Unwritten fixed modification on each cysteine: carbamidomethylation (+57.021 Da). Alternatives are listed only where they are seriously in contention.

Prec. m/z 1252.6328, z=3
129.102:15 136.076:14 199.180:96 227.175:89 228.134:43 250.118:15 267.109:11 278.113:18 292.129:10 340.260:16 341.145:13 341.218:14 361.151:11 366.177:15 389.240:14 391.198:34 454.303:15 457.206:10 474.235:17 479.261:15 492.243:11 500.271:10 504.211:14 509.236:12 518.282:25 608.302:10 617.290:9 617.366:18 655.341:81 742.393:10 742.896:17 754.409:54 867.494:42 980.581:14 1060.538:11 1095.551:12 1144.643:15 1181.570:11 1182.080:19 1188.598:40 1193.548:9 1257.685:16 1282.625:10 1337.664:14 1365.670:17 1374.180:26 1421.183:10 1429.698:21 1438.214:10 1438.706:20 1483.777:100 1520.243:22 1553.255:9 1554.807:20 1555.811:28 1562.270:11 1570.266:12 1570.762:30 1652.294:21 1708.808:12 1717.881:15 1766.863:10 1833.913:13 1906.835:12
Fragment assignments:
ion	m/z
y1-H2O	129.102
imm. Y	136.076
a2	199.180
b2	227.175
LN internal	228.134
NY-CO internal	250.118
HE internal	267.109
NY internal	278.113
YQ internal	292.129
b3	340.260
PEN internal	341.145
ILN internal	341.218
VHE internal	366.177
y3	389.240
LNY internal	391.198
b4	454.303
IVHE internal	479.261
LNYT internal	492.243
y4-H2O	500.271
PENY internal	504.211
HELE internal	509.236
y4	518.282
PENYI internal	617.290
b5	617.366
y5	655.341
y12++	742.393
y12++ iso1	742.896
y6	754.409
y7	867.494
y8	980.581
y10	1257.685
y24-NH3++	1365.670
y24++	1374.180
y25-NH3++	1429.698
y25++	1438.214
y25++ iso1	1438.706
y12	1483.777
y13	1554.807
y13 iso1	1555.811
y27++	1570.266
y27++ iso1	1570.762
y29++	1708.808
y14	1717.881
Call: LILNYTYQGQTANE[Methyl]GTKD[Methyl]YAPENYIIVHELEK
Probability: 0.70
Lower-ranked matches: LILNYTYQGQTANE[Methyl]GTK[Methyl]DYAPENYIIVHELEK, 0.15
Neutral mass: 3754.877 Da

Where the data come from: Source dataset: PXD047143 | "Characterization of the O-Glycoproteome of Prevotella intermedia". The sample is from Prevotella intermedia ATCC 25611 = DSM 20706. The peptides come from proteins digested with trypsin. Instrument used: Orbitrap Fusion Lumos.